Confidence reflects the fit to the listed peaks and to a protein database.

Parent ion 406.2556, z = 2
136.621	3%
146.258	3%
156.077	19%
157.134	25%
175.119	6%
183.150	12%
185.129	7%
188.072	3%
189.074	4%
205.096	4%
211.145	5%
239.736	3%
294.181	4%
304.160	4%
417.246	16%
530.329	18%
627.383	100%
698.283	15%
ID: AIPLIER (very high)
PTMs: none | Molecular formula: C37H66N10O10 | Mass error: +0.4 ppm | Intensity explained: 77% | Backbone bonds with an ion: 5 of 6 | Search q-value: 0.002 | Protein match: ATP-dependent RNA helicase DDX50 (DDX50, Q9BQ39) | Protein positions: 192-198 | Organism: Homo sapiens | Observed mass: 810.497 Da
Peak labels:
m/z 175.119: y(1) +R
m/z 304.160: y(2) +E
m/z 417.246: y(3) +I
m/z 530.329: y(4) +L
m/z 627.383: y(5) +P
m/z 185.129: b(2) +AI
m/z 157.134: a(2)
m/z 183.150: int(IP-28)
m/z 211.145: int(IP)

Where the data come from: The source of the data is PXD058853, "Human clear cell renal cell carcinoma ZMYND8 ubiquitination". organism=Homo sapiens. Experimental condition: strain: HEK293T; material: cell lysate immunoprecipitate; genotype: overexpression of tagged ZMYND8, ubiquitin and SPOP. Digested with trypsin. Instrument of acquisition: LTQ Orbitrap Elite. Fragments with a clear isotope pattern were recalculated as singly charged ions.